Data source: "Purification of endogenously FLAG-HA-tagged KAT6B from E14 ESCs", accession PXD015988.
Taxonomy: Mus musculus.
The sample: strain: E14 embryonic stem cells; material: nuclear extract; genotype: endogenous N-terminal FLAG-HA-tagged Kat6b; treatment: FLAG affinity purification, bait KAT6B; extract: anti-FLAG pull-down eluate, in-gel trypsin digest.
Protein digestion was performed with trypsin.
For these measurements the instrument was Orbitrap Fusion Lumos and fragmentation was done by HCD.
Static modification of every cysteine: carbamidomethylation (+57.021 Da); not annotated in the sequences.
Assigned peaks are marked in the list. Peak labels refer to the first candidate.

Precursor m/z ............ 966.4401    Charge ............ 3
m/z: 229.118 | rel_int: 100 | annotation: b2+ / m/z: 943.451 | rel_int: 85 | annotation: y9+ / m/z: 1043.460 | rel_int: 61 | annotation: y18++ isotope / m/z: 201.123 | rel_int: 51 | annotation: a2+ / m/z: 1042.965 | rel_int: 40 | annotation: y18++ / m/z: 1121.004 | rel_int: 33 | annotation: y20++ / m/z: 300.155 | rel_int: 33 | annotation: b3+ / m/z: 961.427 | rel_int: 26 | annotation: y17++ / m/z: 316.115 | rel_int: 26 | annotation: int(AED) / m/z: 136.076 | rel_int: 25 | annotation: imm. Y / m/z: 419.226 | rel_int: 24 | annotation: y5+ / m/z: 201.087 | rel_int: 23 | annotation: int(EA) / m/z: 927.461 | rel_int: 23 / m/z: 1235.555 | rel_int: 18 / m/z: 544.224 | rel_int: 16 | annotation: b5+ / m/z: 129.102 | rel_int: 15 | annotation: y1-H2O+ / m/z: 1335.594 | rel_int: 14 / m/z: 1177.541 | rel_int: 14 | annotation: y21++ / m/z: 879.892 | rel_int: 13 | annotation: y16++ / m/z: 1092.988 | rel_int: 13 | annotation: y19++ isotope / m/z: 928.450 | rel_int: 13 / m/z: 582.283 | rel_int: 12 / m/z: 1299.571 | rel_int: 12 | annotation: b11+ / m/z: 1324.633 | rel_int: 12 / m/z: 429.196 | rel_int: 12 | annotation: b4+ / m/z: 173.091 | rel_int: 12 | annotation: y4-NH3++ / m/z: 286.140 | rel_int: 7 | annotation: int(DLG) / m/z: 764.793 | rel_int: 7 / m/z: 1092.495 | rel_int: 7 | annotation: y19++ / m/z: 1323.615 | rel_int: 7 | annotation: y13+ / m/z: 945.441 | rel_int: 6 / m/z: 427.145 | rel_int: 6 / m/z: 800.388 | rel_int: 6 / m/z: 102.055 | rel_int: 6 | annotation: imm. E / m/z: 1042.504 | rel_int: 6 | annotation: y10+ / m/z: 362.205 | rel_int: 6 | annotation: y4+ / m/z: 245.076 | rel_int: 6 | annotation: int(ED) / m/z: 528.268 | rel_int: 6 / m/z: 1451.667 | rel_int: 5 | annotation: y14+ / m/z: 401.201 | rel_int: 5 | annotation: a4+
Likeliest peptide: VEAEDLGVYYCFQGSHVP[Oxidation]YTFGGGTK
Confidence: uncertain
Observed mass: 2896.298 Da